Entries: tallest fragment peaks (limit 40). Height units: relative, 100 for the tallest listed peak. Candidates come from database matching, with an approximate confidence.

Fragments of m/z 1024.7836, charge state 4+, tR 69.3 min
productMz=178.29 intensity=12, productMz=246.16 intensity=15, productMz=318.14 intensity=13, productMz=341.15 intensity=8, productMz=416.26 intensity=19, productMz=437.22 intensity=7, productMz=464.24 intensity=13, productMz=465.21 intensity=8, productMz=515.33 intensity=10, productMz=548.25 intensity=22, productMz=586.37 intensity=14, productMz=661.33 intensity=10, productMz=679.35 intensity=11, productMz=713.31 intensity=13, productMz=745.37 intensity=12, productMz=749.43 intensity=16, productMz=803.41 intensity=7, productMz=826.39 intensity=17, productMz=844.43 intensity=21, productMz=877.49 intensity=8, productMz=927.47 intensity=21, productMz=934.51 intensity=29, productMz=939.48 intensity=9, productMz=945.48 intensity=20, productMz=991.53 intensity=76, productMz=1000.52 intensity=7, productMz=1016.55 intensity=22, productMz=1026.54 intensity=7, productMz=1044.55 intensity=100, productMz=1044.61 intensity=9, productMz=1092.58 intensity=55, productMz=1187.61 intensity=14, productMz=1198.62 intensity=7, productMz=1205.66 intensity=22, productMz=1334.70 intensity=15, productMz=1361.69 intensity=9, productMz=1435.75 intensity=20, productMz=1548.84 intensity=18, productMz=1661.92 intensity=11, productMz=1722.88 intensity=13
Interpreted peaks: 246.16 (y2 +AR), 416.26 (y4 +AV), 515.33 (y5 +V), 586.37 (y6 +A), 749.43 (y7 +Y), 877.49 (y8 +Q), 934.51 (y9 +G), 991.53 (y10 +G), 1092.58 (y11 +T), 1205.66 (y12 +I), 1334.70 (y13 +E), 1435.75 (y14 +T), 1548.84 (y15 +L), 1661.92 (y16 +I), 1187.61 (y23(2+)), 745.37 (b6), 844.43 (b7 +V), 945.48 (b8 +T), 1044.55 (b9 +V), 1198.62 (b11 +PG), 1361.69 (b12 +Y), 1722.88 (b15 +FTL), 927.47 (b8-H2O), 464.24 (b8-H2O(2+)), 1026.54 (b9-H2O), 1016.55 (a9), 318.14 (internal PGY), 341.15 (internal PEN), 465.21 (internal PGYF), 679.35 (internal PGYFTL)
Peptide candidates: {"LRC[+57.0215]DTVVTVPGYFTLPENSEGVILTEITGGQYAVAVAR": "99%"}
Mods: carbamidomethylation on C3 | Formula: C182H291N47O58S | Precursor error: +1.6 ppm | Bond coverage: 21 of 37 | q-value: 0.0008 | Protein: DNA gyrase inhibitor (sbmC, P33012) | Species: Escherichia coli

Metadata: The analysed material came from Escherichia coli. Experimental condition: run type: fraction series; strain: K12; material: affinity pull-down eluate from cell lysate; genotype: SPA-tagged nusG; treatment: anti-FLAG pull-down, bait NusG; extract: sulfo-SDA crosslinked tryptic peptides, peptide size exclusion fraction; fraction: SEC fraction 05. Proteins were proteolysed with trypsin. These spectra were measured on Orbitrap Fusion Lumos.